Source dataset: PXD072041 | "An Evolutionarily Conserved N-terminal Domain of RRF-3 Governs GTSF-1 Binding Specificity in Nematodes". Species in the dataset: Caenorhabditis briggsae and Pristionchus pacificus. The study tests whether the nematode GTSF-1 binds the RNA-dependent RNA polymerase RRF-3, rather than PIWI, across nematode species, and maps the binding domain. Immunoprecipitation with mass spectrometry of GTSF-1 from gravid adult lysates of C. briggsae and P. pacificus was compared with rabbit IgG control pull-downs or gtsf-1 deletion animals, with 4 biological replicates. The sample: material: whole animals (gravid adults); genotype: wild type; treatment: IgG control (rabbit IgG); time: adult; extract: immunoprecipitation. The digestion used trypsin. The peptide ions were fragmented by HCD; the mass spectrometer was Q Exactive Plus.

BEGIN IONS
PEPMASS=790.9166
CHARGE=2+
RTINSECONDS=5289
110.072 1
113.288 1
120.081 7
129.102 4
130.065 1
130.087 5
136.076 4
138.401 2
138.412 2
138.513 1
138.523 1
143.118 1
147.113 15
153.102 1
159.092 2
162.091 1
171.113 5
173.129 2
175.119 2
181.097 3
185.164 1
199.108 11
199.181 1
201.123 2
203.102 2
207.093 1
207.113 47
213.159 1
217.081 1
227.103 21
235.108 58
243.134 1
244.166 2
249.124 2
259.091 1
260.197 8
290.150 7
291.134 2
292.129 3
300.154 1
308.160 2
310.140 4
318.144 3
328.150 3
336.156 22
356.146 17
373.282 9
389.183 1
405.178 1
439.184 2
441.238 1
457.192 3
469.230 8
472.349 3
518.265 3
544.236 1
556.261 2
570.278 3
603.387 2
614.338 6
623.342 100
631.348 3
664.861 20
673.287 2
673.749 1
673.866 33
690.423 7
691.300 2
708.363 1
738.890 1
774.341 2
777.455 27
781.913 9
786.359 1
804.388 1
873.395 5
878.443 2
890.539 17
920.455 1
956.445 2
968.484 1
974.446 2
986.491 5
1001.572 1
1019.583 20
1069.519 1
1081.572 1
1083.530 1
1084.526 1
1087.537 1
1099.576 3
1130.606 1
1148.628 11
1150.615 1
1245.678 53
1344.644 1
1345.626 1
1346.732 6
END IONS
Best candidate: SFTPEEISSMVLIK
ID confidence: 0.99
Chemical formula: C71H117N15O23S; Monoisotopic mass: 1579.8167 Da; Precursor error: +1.2 ppm; Matched intensity: 87%; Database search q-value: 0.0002; Protein's organism: Pristionchus pacificus; Observed mass: 1579.819 Da
Matched peaks: immonium F = 120.081, y1-H2O = 129.102, y1-NH3 = 130.087, y1 = 147.113, internal-TP-CO = 171.113, internal-IS-CO = 173.129, internal-TP-H2O = 181.097, internal-VL-CO = 185.164, internal-TP = 199.108, internal-IS = 201.123, a2 = 207.113, internal-VL = 213.159, internal-PE = 227.103, b2 = 235.108, internal-EI = 243.134, internal-FT = 249.124, internal-EE = 259.091, y2 = 260.197, a3 = 308.160, internal-TPE-H2O = 310.140, b3-H2O = 318.144, internal-TPE = 328.150, b3 = 336.156, internal-PEE = 356.146, y3 = 373.282, internal-SSMV = 405.178, internal-TPEE = 457.192, internal-PEEI = 469.230, y4 = 472.349, b5-H2O = 544.236, internal-PEEIS = 556.261, y5 = 603.387, y11-H2O++ = 614.338, y11++ = 623.342, y12-H2O++ = 664.861, b6-H2O = 673.287, y12++ = 673.866, y6 = 690.423, b6 = 691.300, y13-NH3++ = 738.890, y7 = 777.455, p-H2O++ = 781.913, b8-H2O = 873.395, y8 = 890.539, y9-H2O = 1001.572, y9 = 1019.583, y10-H2O = 1130.606, y10 = 1148.628, y11 = 1245.678, y12 = 1346.732